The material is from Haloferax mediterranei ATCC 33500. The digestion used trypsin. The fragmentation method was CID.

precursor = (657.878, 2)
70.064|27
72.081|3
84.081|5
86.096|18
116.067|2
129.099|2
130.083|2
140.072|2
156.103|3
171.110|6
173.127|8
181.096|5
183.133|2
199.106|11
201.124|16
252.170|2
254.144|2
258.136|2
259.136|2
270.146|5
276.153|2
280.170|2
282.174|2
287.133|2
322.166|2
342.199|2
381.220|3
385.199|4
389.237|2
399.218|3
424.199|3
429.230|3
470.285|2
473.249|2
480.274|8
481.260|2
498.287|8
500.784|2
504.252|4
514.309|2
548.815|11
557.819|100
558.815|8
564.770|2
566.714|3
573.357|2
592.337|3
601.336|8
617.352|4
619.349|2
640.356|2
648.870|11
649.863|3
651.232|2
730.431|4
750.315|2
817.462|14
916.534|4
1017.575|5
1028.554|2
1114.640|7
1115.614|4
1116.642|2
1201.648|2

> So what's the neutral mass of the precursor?
By the relation M = (m/z − 1.00728) × 2, M is 1313.741 Da.

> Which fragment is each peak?
y2 +EK = 276.153; y3 +I = 389.237; y5 +ID = 617.352; y6 +I = 730.431; y7 +S = 817.462; y8 +V = 916.534; y9 +T = 1017.575; y10 +P = 1114.640; y10++ = 557.819; y11 +S = 1201.648; y11++ = 601.336; b2 +LS = 201.124; b4 +PT = 399.218; b5 +V = 498.287; y9-NH3++ = 500.784; y10-H2O++ = 548.815; y11-H2O++ = 592.337; b3-H2O = 280.170; b4-H2O = 381.220; b5-H2O = 480.274; a2 = 173.127; parent-H2O++ = 648.870; int PT-CO = 171.110; int PT-H2O = 181.096; int PT = 199.106; int IID = 342.199; int SIID = 429.230; Imm-P = 70.064; Imm-V = 72.081; Imm-K-NH3 = 84.081; Imm-L/I = 86.096

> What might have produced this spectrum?
LSPTVSIIDIEK, 99%

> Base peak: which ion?
At m/z 557.819: y10++, corresponding to the last 10 residues (PTVSIIDIEK), charge 2+.

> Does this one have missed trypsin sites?
No site was missed.

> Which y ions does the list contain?
y2, y3, y5, y6, y7, y8, y9, y10 and y11.